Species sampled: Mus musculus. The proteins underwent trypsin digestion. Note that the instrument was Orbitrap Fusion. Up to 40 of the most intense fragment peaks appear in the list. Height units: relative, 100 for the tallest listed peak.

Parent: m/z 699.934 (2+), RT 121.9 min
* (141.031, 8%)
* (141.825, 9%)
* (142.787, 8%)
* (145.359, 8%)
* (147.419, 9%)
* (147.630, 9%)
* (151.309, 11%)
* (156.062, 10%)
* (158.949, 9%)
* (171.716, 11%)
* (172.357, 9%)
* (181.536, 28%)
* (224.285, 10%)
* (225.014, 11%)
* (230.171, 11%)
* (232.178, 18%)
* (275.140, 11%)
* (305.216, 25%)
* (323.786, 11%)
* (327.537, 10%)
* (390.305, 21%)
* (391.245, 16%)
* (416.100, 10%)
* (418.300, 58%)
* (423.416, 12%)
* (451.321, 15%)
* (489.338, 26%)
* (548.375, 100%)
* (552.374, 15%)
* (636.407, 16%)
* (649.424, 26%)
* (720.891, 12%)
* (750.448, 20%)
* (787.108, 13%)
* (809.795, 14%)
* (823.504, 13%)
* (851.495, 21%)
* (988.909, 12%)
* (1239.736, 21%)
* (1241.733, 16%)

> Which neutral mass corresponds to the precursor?
The value is 1397.853 Da, the product of (m/z − 1.00728) and 2.

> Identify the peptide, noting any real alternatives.
[+304.2071]-LAFNTPK[+304.2071] (very high)

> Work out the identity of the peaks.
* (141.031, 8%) [?]
* (141.825, 9%) [?]
* (142.787, 8%) [?]
* (145.359, 8%) [?]
* (147.419, 9%) [?]
* (147.630, 9%) [?]
* (151.309, 11%) [?]
* (156.062, 10%) [?]
* (158.949, 9%) [?]
* (171.716, 11%) [?]
* (172.357, 9%) [?]
* (181.536, 28%) [?]
* (224.285, 10%) [?]
* (225.014, 11%) [?]
* (230.171, 11%) [?]
* (232.178, 18%) [?]
* (275.140, 11%) [?]
* (305.216, 25%) [whole tag]
* (323.786, 11%) [?]
* (327.537, 10%) [?]
* (390.305, 21%) [a1]
* (391.245, 16%) [?]
* (416.100, 10%) [?]
* (418.300, 58%) [b1]
* (423.416, 12%) [?]
* (451.321, 15%) [y1]
* (489.338, 26%) [b2]
* (548.375, 100%) [y2]
* (552.374, 15%) [?]
* (636.407, 16%) [b3]
* (649.424, 26%) [y3]
* (720.891, 12%) [?]
* (750.448, 20%) [b4]
* (787.108, 13%) [?]
* (809.795, 14%) [?]
* (823.504, 13%) [a5]
* (851.495, 21%) [b5]
* (988.909, 12%) [?]
* (1239.736, 21%) [?]
* (1241.733, 16%) [?]